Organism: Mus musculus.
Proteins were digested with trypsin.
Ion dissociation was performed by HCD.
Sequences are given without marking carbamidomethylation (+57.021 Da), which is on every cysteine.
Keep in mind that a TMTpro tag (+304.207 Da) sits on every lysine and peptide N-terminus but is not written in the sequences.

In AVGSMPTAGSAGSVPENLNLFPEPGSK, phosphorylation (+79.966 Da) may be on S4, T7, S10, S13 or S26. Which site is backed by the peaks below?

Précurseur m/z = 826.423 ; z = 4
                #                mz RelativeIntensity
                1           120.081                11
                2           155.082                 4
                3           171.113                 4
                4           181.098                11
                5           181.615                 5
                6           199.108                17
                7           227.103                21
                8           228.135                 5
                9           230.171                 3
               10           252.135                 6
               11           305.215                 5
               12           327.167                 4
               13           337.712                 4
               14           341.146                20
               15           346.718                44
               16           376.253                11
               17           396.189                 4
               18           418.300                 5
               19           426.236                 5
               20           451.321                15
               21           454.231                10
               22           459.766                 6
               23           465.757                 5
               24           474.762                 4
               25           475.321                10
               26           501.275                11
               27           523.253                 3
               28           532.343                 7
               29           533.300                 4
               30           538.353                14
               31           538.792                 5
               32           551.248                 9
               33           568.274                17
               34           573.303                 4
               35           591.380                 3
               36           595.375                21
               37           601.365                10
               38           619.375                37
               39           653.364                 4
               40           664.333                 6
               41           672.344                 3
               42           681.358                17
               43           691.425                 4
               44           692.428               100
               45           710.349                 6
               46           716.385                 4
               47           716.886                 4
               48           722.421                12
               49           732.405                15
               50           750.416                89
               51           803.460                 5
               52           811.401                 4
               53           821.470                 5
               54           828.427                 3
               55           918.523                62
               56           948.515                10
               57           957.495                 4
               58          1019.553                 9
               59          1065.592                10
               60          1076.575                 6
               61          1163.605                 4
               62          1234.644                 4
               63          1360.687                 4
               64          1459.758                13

A fit to b10 at 1163.605 and b11 at 1234.644 is obtained with S13 and not with S10. b7 at 948.515, b8 at 1019.553 and b9 at 1076.575 can be matched with the modification on S13, but not with it on T7. Fits S13, not S4: b4 at 619.375, b5 at 750.416 and b7 at 948.515. So it is S13: AVGSMPTAGSAGS(+79.97)VPENLNLFPEPGSK.

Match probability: 95%
Fragment ions: imm F = 120.081, int PG = 155.082, int PT-CO = 171.113, int PT-H2O = 181.098, int PT = 199.108, int PE = 227.103, int NL = 228.135, tag ion = 305.215, int PTAG = 327.167, y4-H2O²⁺ = 337.712, int PEN = 341.146, y4²⁺ = 346.718, b1 = 376.253, y1 = 451.321, int PENL = 454.231, y6²⁺ = 459.766, b2 = 475.321, b3 = 532.343, y7²⁺ = 533.300, y2 = 538.353, int PENLN = 568.274, a4 = 591.380, y3 = 595.375, b4-H2O = 601.365, b4 = 619.375, int PENLNL = 681.358, y4 = 692.428, a5 = 722.421, b5-H2O = 732.405, b5 = 750.416, y5-H2O = 803.460, y5 = 821.470, y6 = 918.523, b7 = 948.515, b8 = 1019.553, y7 = 1065.592, b9 = 1076.575, b10 = 1163.605, b11 = 1234.644, b13-H3PO4 = 1360.687, b14-H3PO4 = 1459.758